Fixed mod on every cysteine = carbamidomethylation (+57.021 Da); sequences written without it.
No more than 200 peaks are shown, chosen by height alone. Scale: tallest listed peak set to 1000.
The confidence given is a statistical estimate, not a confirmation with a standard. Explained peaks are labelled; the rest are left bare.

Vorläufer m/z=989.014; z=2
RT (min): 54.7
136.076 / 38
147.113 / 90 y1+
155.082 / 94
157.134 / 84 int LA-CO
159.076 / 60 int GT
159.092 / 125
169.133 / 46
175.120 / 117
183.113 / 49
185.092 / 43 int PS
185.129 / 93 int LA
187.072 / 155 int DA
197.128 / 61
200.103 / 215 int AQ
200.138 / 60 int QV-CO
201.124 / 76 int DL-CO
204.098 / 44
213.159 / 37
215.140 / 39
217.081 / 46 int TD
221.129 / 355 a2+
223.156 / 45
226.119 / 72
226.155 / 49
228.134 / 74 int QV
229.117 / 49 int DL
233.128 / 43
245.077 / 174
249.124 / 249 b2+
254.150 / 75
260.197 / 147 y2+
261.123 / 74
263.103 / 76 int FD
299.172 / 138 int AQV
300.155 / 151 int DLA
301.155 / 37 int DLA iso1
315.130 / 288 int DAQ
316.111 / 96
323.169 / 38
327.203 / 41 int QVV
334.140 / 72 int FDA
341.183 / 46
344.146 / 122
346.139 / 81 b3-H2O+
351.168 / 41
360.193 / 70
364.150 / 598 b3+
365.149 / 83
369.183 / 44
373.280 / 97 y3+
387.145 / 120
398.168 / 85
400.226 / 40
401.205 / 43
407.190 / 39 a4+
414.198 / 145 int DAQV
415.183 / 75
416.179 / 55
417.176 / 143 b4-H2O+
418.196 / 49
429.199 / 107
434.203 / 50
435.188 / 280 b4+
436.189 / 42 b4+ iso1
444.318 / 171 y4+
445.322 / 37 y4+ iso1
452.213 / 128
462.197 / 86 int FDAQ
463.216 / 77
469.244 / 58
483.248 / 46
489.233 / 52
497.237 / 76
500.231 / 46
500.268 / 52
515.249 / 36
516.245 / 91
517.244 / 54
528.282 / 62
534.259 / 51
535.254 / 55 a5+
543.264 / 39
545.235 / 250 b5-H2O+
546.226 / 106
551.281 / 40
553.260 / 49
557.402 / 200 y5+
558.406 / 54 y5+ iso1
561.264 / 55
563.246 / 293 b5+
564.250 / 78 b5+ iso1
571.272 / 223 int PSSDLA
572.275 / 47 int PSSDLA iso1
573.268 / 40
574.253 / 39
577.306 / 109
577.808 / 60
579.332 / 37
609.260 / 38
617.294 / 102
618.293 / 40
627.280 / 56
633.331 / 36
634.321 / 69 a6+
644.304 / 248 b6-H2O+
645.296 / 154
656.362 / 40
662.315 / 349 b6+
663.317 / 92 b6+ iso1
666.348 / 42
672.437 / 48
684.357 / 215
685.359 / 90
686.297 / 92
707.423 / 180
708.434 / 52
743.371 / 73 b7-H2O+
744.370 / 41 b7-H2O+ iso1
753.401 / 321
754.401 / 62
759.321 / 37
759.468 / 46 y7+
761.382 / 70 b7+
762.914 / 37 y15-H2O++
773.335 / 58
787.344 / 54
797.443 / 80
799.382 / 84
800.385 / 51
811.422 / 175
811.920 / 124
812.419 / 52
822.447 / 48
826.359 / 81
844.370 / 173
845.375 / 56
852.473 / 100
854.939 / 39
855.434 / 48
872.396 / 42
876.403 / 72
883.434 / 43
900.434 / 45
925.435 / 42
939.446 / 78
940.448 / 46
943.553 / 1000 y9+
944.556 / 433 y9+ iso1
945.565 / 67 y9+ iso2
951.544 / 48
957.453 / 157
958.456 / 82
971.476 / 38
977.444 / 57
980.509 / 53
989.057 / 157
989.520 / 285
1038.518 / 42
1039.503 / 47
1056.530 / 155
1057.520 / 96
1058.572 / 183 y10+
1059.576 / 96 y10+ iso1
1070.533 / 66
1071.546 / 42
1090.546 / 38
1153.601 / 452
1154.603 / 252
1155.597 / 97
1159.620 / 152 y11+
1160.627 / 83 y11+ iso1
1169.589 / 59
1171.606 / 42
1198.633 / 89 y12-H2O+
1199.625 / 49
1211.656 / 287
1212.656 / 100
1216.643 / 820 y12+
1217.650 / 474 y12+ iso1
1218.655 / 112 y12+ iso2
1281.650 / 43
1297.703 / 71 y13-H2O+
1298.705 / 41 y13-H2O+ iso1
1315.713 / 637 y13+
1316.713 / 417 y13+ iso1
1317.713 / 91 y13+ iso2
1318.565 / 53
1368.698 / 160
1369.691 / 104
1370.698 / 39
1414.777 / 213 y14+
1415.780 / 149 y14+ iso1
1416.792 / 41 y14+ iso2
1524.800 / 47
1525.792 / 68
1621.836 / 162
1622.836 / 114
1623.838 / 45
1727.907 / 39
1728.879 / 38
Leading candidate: TFDAQVVGTDPSSDLAIIK
Confidence in the match: 0.99
Modifications: none | Monoisotopic mass: 1976.0102 Da | Explained intensity: 53% | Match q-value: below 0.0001 | Protein match: Serine protease, heat shock protein (FRAAL0094, Q0RUG4) | Location: 116-134 | Measured neutral mass: 1976.013 Da | Order not shown by the fragments: T1-F2, P11-S12, S13-D14

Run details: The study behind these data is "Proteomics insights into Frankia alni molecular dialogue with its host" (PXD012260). The sample originates from Frankia alni ACN14a. Recorded for this sample: strain: ACN14a. Proteins were cut into peptides with trypsin. Instrument of acquisition: Q Exactive.